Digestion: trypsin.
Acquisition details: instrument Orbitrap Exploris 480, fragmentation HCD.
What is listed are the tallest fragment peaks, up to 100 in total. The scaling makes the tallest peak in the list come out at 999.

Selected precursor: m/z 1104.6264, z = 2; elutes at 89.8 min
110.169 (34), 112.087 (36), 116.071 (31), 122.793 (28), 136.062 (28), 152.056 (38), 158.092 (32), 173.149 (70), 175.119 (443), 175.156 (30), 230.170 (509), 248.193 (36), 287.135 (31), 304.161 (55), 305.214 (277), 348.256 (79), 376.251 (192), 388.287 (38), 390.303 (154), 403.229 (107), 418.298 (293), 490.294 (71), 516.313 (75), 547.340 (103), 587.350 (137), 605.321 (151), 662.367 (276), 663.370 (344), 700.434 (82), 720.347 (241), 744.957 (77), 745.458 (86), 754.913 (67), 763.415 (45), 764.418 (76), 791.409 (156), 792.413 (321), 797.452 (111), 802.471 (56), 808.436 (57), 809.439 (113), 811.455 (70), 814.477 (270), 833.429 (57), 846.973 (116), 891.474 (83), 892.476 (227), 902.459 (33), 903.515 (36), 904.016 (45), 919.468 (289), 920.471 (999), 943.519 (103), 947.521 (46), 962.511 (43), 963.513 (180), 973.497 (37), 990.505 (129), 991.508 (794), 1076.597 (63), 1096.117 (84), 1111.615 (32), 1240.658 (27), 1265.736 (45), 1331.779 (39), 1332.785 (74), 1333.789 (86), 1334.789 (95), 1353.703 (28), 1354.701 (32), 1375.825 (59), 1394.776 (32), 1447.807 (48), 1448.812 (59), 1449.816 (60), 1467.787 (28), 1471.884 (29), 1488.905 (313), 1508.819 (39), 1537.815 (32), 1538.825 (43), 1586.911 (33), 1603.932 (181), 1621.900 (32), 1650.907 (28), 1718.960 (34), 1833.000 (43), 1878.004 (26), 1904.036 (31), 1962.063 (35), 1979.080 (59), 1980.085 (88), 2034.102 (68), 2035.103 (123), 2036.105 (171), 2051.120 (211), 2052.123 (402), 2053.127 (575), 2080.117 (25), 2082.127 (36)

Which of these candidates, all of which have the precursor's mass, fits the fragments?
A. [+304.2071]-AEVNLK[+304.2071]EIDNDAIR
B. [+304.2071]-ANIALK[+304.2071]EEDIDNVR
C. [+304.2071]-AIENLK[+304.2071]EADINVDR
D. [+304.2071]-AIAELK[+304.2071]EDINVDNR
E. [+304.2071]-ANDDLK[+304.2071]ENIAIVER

Option E: [+304.2071]-ANDDLK[+304.2071]ENIAIVER.

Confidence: very strong, 99%
Assigned peaks: 112.087 [imm(R-NH3)], 158.092 [y1-NH3], 175.119 [y1], 287.135 [y2-NH3], 304.161 [y2], 305.214 [whole tag], 348.256 [a1], 376.251 [b1], 403.229 [y3], 490.294 [b2], 516.313 [y4], 587.350 [y5], 605.321 [b3], 700.434 [y6], 720.347 [b4], 744.957 [y10 2+], 745.458 [y10 2+ M+1], 754.913 [b8 2+], 797.452 [y7-NH3], 802.471 [y11 2+], 811.455 [b9 2+], 814.477 [y7], 833.429 [b5], 846.973 [b10 2+], 903.515 [b11 2+], 904.016 [b11 2+ M+1], 943.519 [y8], 1096.117 [parent-NH3 2+], 1265.736 [b6], 1375.825 [y9], 1394.776 [b7], 1471.884 [y10-NH3], 1488.905 [y10], 1508.819 [b8], 1586.911 [y11-NH3], 1603.932 [y11], 1621.900 [b9], 1718.960 [y12], 1833.000 [y13]